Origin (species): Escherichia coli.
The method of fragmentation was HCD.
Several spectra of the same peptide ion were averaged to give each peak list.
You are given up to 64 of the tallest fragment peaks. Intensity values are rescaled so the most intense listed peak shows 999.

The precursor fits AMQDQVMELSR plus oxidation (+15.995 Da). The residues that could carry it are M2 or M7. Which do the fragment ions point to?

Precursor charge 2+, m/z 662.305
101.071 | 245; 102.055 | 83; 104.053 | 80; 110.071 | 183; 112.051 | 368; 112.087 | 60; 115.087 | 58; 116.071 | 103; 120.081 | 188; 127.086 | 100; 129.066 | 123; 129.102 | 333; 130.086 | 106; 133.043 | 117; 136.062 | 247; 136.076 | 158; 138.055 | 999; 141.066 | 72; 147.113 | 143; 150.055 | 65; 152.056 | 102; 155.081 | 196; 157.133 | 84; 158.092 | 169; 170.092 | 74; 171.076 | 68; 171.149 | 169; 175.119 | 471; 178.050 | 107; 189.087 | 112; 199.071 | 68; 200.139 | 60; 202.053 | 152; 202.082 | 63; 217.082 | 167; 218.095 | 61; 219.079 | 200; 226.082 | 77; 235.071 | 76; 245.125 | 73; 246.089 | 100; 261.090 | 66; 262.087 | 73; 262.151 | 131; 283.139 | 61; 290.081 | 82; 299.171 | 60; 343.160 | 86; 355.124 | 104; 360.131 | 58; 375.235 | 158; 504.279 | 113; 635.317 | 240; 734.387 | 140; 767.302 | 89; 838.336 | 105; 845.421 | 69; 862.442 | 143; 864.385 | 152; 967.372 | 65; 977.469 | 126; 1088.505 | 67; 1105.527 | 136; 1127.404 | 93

Checked against b2 at 219.079, y5 at 635.317 and y7 at 862.442: M2 fits, no fit for M7. The position is M2, as in AM(ox)QDQVMELSR.

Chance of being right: 0.99
Assigned peaks: 101.071 = immonium Q, 102.055 = immonium E, 104.053 = immonium M, 112.087 = immonium R-NH3, 155.081 = b2-CH4SO, 158.092 = y1-NH3, 175.119 = y1, 219.079 = b2, 245.125 = y2-NH3, 262.151 = y2, 283.139 = b3-CH4SO, 343.160 = internal DQV, 375.235 = y3, 504.279 = y4, 635.317 = y5, 734.387 = y6, 845.421 = y7-NH3, 862.442 = y7, 977.469 = y8, 1088.505 = y9-NH3, 1105.527 = y9